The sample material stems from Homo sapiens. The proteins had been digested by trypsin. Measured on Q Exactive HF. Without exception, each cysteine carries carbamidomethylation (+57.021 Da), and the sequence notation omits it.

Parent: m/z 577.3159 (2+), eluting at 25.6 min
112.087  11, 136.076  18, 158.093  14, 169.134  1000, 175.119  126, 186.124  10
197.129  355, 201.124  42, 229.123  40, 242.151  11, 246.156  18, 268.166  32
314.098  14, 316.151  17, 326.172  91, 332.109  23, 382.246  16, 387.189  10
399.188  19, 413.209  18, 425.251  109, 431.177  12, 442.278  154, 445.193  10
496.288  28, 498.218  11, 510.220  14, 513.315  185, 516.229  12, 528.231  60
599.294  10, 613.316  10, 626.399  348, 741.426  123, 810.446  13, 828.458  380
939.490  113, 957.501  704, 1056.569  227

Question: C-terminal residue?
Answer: Arginine [R].

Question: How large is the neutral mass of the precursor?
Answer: From (m/z − 1.00728) × 2 we get 1152.617 Da.

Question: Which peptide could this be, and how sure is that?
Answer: PVESDIAPVAR
Certainty: very high, 99%

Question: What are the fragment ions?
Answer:
R-NH3 immonium 112.087
y1-NH3+ 158.093
a2+ 169.134
y1+ 175.119
b2+ 197.129
y2+ 246.156
internal-APV 268.166
internal-ESD-H2O 314.098
internal-VES 316.151
b3+ 326.172
internal-ESD 332.109
internal-SDIA 387.189
y4-NH3+ 425.251
internal-VESD 431.177
y4+ 442.278
internal-ESDI 445.193
y5-NH3+ 496.288
b5-H2O+ 510.220
y5+ 513.315
b5+ 528.231
y6+ 626.399
y7+ 741.426
y8-H2O+ 810.446
y8+ 828.458
y9-H2O+ 939.490
y9+ 957.501
y10+ 1056.569

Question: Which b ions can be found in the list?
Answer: b2, b3 and b5.

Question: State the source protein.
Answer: Alpha-2-macroglobulin (A2M, Q7SIH1, Bos taurus), residues 529 to 539.

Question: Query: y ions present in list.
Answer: y1, y2, y4, y5, y6, y7, y8, y9 and y10.